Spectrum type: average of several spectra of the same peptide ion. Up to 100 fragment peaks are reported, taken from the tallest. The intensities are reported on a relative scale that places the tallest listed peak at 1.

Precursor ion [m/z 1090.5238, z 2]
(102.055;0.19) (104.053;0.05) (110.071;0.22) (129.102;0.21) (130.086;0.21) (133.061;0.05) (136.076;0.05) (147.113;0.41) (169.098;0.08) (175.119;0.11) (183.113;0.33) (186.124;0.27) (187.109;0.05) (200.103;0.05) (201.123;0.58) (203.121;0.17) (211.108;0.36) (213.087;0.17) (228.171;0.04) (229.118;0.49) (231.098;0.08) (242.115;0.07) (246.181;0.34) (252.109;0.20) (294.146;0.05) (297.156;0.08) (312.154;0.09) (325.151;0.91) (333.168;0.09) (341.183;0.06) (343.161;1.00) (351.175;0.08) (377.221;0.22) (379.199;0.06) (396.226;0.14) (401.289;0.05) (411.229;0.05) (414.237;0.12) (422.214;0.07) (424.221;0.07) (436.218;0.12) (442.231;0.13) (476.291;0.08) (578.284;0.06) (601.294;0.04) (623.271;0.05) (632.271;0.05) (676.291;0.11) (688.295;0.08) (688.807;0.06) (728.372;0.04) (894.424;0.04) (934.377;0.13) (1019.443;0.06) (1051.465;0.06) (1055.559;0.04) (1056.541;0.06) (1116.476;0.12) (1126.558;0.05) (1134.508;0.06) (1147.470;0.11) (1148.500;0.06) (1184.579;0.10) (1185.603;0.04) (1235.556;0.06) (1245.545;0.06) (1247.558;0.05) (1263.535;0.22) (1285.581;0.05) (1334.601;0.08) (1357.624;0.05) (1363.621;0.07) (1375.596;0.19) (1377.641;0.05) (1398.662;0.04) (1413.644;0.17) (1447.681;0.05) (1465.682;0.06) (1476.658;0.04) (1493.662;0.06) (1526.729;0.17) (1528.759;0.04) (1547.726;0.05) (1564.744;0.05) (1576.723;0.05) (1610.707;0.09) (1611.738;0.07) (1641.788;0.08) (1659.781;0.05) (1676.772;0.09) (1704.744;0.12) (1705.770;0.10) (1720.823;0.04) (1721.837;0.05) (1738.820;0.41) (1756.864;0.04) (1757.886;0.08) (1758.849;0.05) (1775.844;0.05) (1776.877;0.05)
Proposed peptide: EVNVPDIGGDEVEVTEVMVK with a sodium ion in place of a proton (+21.982 Da); the site is not settled
Certainty: 99%
Source protein: Dihydrolipoyllysine-residue acetyltransferase component of pyruvate dehydrogenase complex (aceF, P06959); Position in protein: 208-227; Taxon: Escherichia coli
Labelled peaks:
- a1, 102.055
- imm(M), 104.053
- y1-18, 129.102
- y1-17, 130.086
- y1, 147.113
- a2, 201.123
- b2-18, 211.108
- internal TE-18, 213.087
- y2-18, 228.171
- b2, 229.118
- internal TE, 231.098
- y2, 246.181
- b3-18, 325.151
- b3, 343.161
- y3, 377.221
- a4, 414.237
- b4-18, 424.221
- b4, 442.231
- y4, 476.291
- b6, 676.291
- b13, 1375.596
- a16, 1676.772
- b16, 1704.744
- b16 isotope, 1705.770
- y16-18, 1720.823
- y16-18 isotope, 1721.837
- y16, 1738.820

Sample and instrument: The sample derives from Escherichia coli. Ion dissociation was performed by HCD.